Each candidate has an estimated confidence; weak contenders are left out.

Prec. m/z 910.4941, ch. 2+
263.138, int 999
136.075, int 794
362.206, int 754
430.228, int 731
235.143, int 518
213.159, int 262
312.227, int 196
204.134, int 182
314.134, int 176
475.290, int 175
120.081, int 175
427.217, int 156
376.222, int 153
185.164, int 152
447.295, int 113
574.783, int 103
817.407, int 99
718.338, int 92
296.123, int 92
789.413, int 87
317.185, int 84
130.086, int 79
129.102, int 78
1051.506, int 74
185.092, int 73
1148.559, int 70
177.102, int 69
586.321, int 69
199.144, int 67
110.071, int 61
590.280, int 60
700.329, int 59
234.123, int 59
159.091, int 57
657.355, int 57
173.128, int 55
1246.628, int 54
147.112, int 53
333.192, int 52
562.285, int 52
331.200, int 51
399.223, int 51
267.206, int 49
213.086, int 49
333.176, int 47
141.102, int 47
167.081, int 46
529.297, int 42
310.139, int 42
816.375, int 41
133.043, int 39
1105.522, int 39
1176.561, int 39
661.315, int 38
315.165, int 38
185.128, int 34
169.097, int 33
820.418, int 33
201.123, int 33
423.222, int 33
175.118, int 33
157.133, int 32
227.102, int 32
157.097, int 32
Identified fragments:
ion	m/z
y1	147.112
y2	333.176
y3	430.228
y4	529.297
y5	586.321
y6	657.355
y7	820.418
y11	1246.628
b2	263.138
b3	362.206
b4	475.290
y1-H2O	129.102
y1-NH3	130.086
y2-H2O	315.165
a2	235.143
a4	447.295
internal-GV	157.097
internal-PS-H2O	167.081
internal-PS	185.092
internal-VL-CO	185.164
internal-VV	199.144
internal-VL	213.159
internal-PSE-H2O	296.123
internal-VVL	312.227
internal-PSE	314.134
internal-PSEL	427.217
internal-PSELY	590.280
internal-PSELYA	661.315
Imm-Y	136.075
Interpretation: YVVLVPSELYAGVPE(cam)K - likely, 75%

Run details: The sample comes from Rattus norvegicus. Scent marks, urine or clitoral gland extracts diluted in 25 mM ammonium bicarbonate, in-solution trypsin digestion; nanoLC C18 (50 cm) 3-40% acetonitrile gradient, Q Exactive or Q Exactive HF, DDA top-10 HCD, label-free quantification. Sample conditions: method: nanoLC-MS/MS, data-dependent acquisition, label-free. The peptides result from digestion with trypsin.